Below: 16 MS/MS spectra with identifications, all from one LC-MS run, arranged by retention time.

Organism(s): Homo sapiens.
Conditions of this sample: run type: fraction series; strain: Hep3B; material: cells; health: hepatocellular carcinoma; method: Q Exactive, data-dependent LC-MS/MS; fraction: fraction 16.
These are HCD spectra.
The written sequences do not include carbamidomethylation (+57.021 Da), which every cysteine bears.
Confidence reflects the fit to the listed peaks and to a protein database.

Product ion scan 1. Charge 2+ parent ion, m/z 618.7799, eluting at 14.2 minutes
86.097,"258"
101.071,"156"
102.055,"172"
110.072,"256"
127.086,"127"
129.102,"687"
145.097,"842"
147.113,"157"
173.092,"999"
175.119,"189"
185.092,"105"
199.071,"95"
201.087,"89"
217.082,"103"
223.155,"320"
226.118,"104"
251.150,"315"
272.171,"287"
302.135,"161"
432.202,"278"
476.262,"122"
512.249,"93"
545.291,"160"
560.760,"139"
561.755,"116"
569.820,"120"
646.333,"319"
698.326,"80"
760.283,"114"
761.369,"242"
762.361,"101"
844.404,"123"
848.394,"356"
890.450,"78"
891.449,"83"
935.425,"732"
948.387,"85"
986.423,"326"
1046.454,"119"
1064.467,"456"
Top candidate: TAESSDTLCPR, firm, 99%
Annotated peaks: 175.119 -> y_1, 272.171 -> y_2, 432.202 -> y_3, 545.291 -> y_4, 646.333 -> y_5, 848.394 -> y_7, 935.425 -> y_8, 1064.467 -> y_9, 173.092 -> b_2, 302.135 -> b_3, 1046.454 -> y_9-H2O, 145.097 -> a_2, 199.071 -> internal ES-H2O, 201.087 -> internal AE, 217.082 -> internal ES, 86.097 -> imm. L/I, 102.055 -> imm. E

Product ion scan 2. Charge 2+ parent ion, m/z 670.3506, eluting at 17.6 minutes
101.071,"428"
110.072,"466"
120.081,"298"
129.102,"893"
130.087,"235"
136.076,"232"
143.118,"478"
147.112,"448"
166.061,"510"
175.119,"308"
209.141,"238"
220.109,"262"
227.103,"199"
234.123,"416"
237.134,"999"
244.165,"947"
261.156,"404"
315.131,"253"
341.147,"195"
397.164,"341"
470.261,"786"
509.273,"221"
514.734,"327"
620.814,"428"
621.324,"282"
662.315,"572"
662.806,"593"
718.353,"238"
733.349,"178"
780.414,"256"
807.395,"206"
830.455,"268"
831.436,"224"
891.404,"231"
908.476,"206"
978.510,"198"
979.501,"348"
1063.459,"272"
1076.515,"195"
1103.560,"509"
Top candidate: VHCIHAIFTNK, firm, 99%
Annotated peaks: 147.112 -> y_1, 261.156 -> y_2, 509.273 -> y_4, 830.455 -> y_7, 1103.560 -> y_9, 620.814 -> y_10 2+, 237.134 -> b_2, 397.164 -> b_3, 718.353 -> b_6, 831.436 -> b_7, 978.510 -> b_8, 129.102 -> y_1-H2O, 130.087 -> y_1-NH3, 209.141 -> a_2, 110.072 -> imm. H, 120.081 -> imm. F

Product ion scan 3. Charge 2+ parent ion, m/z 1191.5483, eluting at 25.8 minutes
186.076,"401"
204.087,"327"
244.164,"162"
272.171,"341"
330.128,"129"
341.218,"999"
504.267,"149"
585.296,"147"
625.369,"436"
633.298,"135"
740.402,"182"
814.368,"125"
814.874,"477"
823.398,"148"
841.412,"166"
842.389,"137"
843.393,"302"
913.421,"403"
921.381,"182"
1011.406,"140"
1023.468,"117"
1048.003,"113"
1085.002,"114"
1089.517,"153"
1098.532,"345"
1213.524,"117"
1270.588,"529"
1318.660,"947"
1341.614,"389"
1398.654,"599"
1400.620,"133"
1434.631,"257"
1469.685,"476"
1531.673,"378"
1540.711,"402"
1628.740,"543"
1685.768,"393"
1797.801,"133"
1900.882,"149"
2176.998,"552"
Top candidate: AAAEELQEAAGAGDGATEN[+0.9840]GVQPPK, good, 90%
Annotated peaks: 244.164 -> y_2, 341.218 -> y_3, 625.369 -> y_6, 740.402 -> y_7, 1098.532 -> y_11, 1270.588 -> y_13, 1398.654 -> y_15, 1469.685 -> y_16, 1540.711 -> y_17, 1797.801 -> y_19, 1085.002 -> y_22 2+, 585.296 -> b_6, 842.389 -> b_8, 913.421 -> b_9, 1341.614 -> b_15, 1023.468 -> b_11-H2O, 330.128 -> internal AEE

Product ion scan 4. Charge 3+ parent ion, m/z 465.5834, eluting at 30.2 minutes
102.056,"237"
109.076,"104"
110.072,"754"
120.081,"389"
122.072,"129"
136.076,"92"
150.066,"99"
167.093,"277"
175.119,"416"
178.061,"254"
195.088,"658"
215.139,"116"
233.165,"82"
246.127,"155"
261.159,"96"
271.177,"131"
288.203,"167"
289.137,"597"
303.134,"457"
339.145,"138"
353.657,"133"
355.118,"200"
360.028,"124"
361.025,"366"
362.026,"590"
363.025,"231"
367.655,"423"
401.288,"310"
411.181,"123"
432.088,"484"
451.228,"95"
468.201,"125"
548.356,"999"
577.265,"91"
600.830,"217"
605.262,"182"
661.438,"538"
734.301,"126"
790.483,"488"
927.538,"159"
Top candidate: GHCLHEIFLLR, firm, 99%
Annotated peaks: 175.119 -> y_1, 288.203 -> y_2, 401.288 -> y_3, 548.356 -> y_4, 661.438 -> y_5, 790.483 -> y_6, 927.538 -> y_7, 600.830 -> y_9 2+, 195.088 -> b_2, 355.118 -> b_3, 178.061 -> b_3 2+, 468.201 -> b_4, 605.262 -> b_5, 303.134 -> b_5 2+, 734.301 -> b_6, 367.655 -> b_6 2+, 271.177 -> y_2-NH3, 167.093 -> a_2, 577.265 -> a_5, 233.165 -> internal IF-CO, 261.159 -> internal IF, 411.181 -> internal HCL, 102.056 -> imm. E, 110.072 -> imm. H, 120.081 -> imm. F

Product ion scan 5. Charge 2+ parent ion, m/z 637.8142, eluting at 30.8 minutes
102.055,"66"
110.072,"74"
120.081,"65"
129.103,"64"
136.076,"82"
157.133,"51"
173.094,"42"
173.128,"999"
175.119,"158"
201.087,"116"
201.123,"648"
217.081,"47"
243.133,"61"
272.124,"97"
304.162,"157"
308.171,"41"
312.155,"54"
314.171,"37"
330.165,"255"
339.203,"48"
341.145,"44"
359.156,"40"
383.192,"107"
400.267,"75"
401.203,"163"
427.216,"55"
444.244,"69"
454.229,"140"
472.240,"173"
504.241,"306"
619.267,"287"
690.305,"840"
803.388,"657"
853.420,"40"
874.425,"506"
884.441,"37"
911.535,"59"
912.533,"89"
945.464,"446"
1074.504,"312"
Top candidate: SLEAAIADAEQ[+0.9840]R, firm, 99%
Annotated peaks: 175.119 -> y_1, 304.162 -> y_2, 504.241 -> y_4, 619.267 -> y_5, 690.305 -> y_6, 803.388 -> y_7, 874.425 -> y_8, 945.464 -> y_9, 1074.504 -> y_10, 201.123 -> b_2, 330.165 -> b_3, 401.203 -> b_4, 472.240 -> b_5, 312.155 -> b_3-H2O, 383.192 -> b_4-H2O, 454.229 -> b_5-H2O, 173.128 -> a_2, 444.244 -> a_5, 201.087 -> internal EA, 243.133 -> internal LE, 272.124 -> internal EAA, 314.171 -> internal LEA, 102.055 -> imm. E

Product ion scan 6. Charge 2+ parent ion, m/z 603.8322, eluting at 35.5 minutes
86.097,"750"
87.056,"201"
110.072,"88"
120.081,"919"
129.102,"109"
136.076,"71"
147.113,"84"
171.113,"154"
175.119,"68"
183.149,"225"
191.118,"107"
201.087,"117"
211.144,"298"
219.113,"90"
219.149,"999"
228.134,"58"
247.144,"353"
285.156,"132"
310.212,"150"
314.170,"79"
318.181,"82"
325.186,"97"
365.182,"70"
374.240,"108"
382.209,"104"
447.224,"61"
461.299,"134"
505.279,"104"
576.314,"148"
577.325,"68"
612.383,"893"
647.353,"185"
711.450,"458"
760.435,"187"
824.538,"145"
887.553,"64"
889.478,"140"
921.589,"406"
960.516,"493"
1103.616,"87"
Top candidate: FVAELAAMNIK, firm, 99%
Annotated peaks: 147.113 -> y_1, 374.240 -> y_3, 505.279 -> y_4, 576.314 -> y_5, 647.353 -> y_6, 760.435 -> y_7, 889.478 -> y_8, 960.516 -> y_9, 247.144 -> b_2, 318.181 -> b_3, 447.224 -> b_4, 129.102 -> y_1-H2O, 219.149 -> a_2, 171.113 -> internal VA, 201.087 -> internal AE, 228.134 -> internal NI, 314.170 -> internal AEL, 86.097 -> imm. L/I, 87.056 -> imm. N, 120.081 -> imm. F

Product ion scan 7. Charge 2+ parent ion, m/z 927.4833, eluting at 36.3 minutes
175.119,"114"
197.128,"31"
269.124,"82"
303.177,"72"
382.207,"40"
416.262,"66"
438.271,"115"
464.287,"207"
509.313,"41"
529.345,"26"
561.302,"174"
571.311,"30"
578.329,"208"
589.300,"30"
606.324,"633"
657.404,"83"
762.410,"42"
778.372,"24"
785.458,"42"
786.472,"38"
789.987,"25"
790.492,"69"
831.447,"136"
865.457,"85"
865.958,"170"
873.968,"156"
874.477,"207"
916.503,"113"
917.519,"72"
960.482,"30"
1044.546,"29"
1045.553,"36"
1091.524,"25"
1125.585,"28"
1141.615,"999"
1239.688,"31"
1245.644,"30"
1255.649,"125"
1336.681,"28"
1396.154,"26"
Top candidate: [+42.0106]-QLIMANPQMQQLIQR, good, 90%
Annotated peaks: 175.119 -> y_1, 303.177 -> y_2, 416.262 -> y_3, 529.345 -> y_4, 657.404 -> y_5, 785.458 -> y_6, 916.503 -> y_7, 1141.615 -> y_9, 571.311 -> y_9 2+, 1255.649 -> y_10

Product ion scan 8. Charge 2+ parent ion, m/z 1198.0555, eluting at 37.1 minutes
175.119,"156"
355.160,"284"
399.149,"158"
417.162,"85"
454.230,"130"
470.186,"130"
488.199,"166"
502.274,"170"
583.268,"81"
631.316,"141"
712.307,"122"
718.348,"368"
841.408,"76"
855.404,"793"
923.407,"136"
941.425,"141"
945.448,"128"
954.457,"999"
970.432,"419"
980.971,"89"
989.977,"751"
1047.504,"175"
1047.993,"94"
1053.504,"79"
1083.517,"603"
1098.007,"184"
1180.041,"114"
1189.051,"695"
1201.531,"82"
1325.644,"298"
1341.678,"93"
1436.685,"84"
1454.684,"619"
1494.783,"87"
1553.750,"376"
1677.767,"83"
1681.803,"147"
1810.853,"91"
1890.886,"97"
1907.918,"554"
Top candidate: EATDAPEQVEEILDHSEQQAR, firm, 99%
Annotated peaks: 175.119 -> y_1, 502.274 -> y_4, 631.316 -> y_5, 718.348 -> y_6, 855.404 -> y_7, 970.432 -> y_8, 1083.517 -> y_9, 1325.644 -> y_11, 1454.684 -> y_12, 1553.750 -> y_13, 1681.803 -> y_14, 841.408 -> y_14 2+, 1810.853 -> y_15, 1907.918 -> y_16, 954.457 -> y_16 2+, 989.977 -> y_17 2+, 1098.007 -> y_19 2+, 417.162 -> b_4, 488.199 -> b_5, 941.425 -> b_9, 1677.767 -> b_15, 1436.685 -> y_12-H2O, 1890.886 -> y_16-NH3, 945.448 -> y_16-H2O 2+, 980.971 -> y_17-H2O 2+, 399.149 -> b_4-H2O, 470.186 -> b_5-H2O, 923.407 -> b_9-H2O, 1189.051 -> precursor-H2O 2+, 355.160 -> internal PEQ, 454.230 -> internal PEQV, 583.268 -> internal PEQVE

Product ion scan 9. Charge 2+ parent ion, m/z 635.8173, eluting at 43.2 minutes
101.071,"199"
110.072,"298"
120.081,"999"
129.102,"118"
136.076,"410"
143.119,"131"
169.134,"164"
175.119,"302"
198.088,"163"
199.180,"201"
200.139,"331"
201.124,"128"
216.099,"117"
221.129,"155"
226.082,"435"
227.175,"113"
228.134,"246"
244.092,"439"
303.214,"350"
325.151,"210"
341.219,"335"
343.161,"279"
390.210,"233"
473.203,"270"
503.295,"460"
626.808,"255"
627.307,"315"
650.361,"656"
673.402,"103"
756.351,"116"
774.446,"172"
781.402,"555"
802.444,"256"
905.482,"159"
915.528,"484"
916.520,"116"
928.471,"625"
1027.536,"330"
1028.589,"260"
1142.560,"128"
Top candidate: QDVFMFLTNR, firm, 99%
Annotated peaks: 175.119 -> y_1, 390.210 -> y_3, 503.295 -> y_4, 650.361 -> y_5, 781.402 -> y_6, 928.471 -> y_7, 1027.536 -> y_8, 1142.560 -> y_9, 244.092 -> b_2, 343.161 -> b_3, 226.082 -> b_2-H2O, 325.151 -> b_3-H2O, 473.203 -> b_4-NH3, 101.071 -> a_1, 216.099 -> a_2, 626.808 -> precursor-H2O 2+, 627.307 -> precursor-NH3 2+, 120.081 -> imm. F

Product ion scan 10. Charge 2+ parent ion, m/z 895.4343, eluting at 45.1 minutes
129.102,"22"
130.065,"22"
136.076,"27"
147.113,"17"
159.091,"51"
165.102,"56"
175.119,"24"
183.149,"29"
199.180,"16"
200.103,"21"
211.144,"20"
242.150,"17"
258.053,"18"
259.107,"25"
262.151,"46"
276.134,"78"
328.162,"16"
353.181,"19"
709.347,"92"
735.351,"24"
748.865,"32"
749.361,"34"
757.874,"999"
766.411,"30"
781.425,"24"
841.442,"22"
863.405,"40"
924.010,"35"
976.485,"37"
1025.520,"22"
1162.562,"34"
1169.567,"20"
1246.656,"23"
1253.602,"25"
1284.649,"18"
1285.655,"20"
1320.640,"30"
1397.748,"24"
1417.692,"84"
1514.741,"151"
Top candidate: FQPPGTWIQCALESR, firm, 99%
Annotated peaks: 175.119 -> y_1, 262.151 -> y_2, 735.351 -> y_6, 863.405 -> y_7, 976.485 -> y_8, 1162.562 -> y_9, 1320.640 -> y_11, 1417.692 -> y_12, 709.347 -> y_12 2+, 1514.741 -> y_13, 757.874 -> y_13 2+, 276.134 -> b_2, 748.865 -> y_13-H2O 2+, 749.361 -> y_13-NH3 2+, 259.107 -> b_2-NH3, 242.150 -> internal IQ, 353.181 -> internal PPGT, 159.091 -> imm. W

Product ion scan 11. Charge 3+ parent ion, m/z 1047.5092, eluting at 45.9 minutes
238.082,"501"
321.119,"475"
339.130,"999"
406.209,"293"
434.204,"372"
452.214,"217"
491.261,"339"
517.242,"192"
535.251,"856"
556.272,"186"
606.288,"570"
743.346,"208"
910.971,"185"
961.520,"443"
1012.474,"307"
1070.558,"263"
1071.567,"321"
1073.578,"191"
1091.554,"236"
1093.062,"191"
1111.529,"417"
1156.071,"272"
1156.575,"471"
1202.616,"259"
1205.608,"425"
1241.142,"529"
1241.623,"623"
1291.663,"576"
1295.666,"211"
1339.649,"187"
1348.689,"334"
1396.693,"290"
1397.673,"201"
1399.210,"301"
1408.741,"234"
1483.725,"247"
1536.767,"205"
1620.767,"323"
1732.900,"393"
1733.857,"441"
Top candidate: [+42.0106]-MNGTLTAVESFLTIHSGPEGLSIHDGTWK, good, 90%
Annotated peaks: 491.261 -> y_4, 606.288 -> y_5, 743.346 -> y_6, 1339.649 -> y_12, 1396.693 -> y_13, 1483.725 -> y_14, 1620.767 -> y_15, 1733.857 -> y_16, 1091.554 -> y_20 2+, 1156.071 -> y_21 2+, 1205.608 -> y_22 2+, 1241.142 -> y_23 2+, 1291.663 -> y_24 2+, 1156.575 -> y_21 2+ iso1

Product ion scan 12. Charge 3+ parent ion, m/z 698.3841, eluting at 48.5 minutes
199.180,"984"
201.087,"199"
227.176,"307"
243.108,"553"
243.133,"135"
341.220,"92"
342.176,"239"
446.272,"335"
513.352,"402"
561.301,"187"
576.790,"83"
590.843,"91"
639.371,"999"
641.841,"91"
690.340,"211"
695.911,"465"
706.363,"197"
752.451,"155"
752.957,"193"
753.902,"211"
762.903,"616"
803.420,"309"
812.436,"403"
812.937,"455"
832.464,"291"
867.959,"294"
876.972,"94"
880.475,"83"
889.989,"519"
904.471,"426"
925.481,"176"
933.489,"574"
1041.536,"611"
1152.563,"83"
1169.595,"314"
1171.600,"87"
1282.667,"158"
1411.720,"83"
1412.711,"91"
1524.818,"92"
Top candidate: LINQVLELQHTLEDLSAR via the M+1 peak, good, 90%
Annotated peaks: 446.272 -> y_4, 561.301 -> y_5, 690.340 -> y_6, 803.420 -> y_7, 904.471 -> y_8, 1041.536 -> y_9, 1169.595 -> y_10, 1282.667 -> y_11, 641.841 -> y_11 2+, 1411.720 -> y_12, 706.363 -> y_12 2+, 1524.818 -> y_13, 762.903 -> y_13 2+, 812.436 -> y_14 2+, 933.489 -> y_16 2+, 227.176 -> b_2, 341.220 -> b_3, 880.475 -> b_15 2+, 1152.563 -> y_10-NH3, 576.790 -> y_10-NH3 2+, 753.902 -> y_13-H2O 2+, 867.959 -> y_15-NH3 2+, 199.180 -> a_2, 243.108 -> internal NQ, 243.133 -> internal LE, 342.176 -> internal NQV, 812.937 -> y_14 2+ iso1, 1412.711 -> y_12 iso1

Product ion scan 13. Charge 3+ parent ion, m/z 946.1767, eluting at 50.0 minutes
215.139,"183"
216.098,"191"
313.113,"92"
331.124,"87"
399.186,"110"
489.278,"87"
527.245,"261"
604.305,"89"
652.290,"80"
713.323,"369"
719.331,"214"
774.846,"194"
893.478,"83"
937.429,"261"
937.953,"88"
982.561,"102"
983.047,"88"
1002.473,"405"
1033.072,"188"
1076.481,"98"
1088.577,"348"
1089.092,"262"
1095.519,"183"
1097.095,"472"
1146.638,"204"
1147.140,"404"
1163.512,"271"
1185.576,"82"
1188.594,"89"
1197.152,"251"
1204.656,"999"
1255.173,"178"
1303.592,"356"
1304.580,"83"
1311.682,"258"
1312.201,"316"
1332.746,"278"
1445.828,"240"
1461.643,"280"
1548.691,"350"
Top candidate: ITNDTVQTYNQLLKPTLSEIELFR, good, 90%
Annotated peaks: 893.478 -> y_7, 1204.656 -> y_10, 1332.746 -> y_11, 1445.828 -> y_12, 982.561 -> y_16 2+, 1033.072 -> y_17 2+, 1097.095 -> y_18 2+, 1146.638 -> y_19 2+, 1197.152 -> y_20 2+, 1311.682 -> y_22 2+, 215.139 -> b_2, 1088.577 -> y_18-NH3 2+, 527.245 -> b_5-H2O, 216.098 -> internal TN, 313.113 -> internal TND-H2O, 331.124 -> internal TND, 1147.140 -> y_19 2+ iso1

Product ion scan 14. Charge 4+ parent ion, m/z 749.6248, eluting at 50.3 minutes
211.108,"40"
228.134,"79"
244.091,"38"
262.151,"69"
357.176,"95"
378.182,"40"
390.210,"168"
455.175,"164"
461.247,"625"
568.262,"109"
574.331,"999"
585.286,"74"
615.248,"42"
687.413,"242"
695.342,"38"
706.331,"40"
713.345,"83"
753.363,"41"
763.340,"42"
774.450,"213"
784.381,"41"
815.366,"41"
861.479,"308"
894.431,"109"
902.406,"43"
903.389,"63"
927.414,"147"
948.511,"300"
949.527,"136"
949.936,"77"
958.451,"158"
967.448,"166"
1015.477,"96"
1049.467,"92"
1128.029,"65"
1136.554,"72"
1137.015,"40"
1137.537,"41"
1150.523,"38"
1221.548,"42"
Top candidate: QVEDLQATFSSIHSFQDLSSSILAQSR via the M+1 peak, good, 90%
Annotated peaks: 262.151 -> y_2, 390.210 -> y_3, 461.247 -> y_4, 574.331 -> y_5, 687.413 -> y_6, 774.450 -> y_7, 861.479 -> y_8, 948.511 -> y_9, 228.134 -> b_2, 357.176 -> b_3, 585.286 -> b_5, 713.345 -> b_6, 784.381 -> b_7, 967.448 -> b_17 2+, 211.108 -> b_2-NH3, 455.175 -> b_4-NH3, 568.262 -> b_5-NH3, 695.342 -> b_6-H2O, 1015.477 -> b_9-NH3, 958.451 -> b_17-H2O 2+, 244.091 -> internal QD

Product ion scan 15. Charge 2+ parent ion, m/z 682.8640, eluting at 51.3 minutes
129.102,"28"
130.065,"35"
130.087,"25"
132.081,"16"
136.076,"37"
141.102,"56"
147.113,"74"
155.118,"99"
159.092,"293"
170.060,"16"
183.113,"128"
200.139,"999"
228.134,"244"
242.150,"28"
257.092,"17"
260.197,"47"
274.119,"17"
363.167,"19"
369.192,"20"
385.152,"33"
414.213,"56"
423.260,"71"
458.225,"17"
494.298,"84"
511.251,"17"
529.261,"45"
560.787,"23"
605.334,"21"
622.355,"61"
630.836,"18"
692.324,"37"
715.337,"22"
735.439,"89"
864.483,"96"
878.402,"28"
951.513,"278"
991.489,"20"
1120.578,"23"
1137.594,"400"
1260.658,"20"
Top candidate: NIWSELQAYIK, firm, 99%
Annotated peaks: 147.113 -> y_1, 260.197 -> y_2, 423.260 -> y_3, 494.298 -> y_4, 622.355 -> y_5, 735.439 -> y_6, 864.483 -> y_7, 951.513 -> y_8, 1137.594 -> y_9, 228.134 -> b_2, 414.213 -> b_3, 129.102 -> y_1-H2O, 130.087 -> y_1-NH3, 605.334 -> y_5-NH3, 560.787 -> y_9-NH3 2+, 200.139 -> a_2, 242.150 -> internal LQ, 274.119 -> internal WS, 363.167 -> internal QAY, 458.225 -> internal SELQ, 136.076 -> imm. Y, 159.092 -> imm. W

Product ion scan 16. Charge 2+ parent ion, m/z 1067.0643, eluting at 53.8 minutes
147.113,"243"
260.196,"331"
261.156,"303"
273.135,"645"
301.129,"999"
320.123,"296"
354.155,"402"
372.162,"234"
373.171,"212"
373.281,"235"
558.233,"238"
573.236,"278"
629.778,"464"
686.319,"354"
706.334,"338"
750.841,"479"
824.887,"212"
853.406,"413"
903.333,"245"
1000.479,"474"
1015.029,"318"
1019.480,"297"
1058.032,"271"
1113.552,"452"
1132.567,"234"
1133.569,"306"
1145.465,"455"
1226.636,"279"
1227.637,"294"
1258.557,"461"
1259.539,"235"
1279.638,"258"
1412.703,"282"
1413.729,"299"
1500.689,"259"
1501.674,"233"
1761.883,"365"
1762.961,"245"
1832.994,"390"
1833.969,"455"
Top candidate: HYAADCGQLEILEFLLLK, good, 90%
Annotated peaks: 147.113 -> y_1, 260.196 -> y_2, 373.281 -> y_3, 1832.994 -> y_16, 301.129 -> b_2, 372.162 -> b_3, 558.233 -> b_5, 903.333 -> b_8, 1145.465 -> b_10, 573.236 -> b_10 2+, 1258.557 -> b_11, 629.778 -> b_11 2+, 686.319 -> b_12 2+, 1500.689 -> b_13, 750.841 -> b_13 2+, 354.155 -> b_3-H2O, 273.135 -> a_2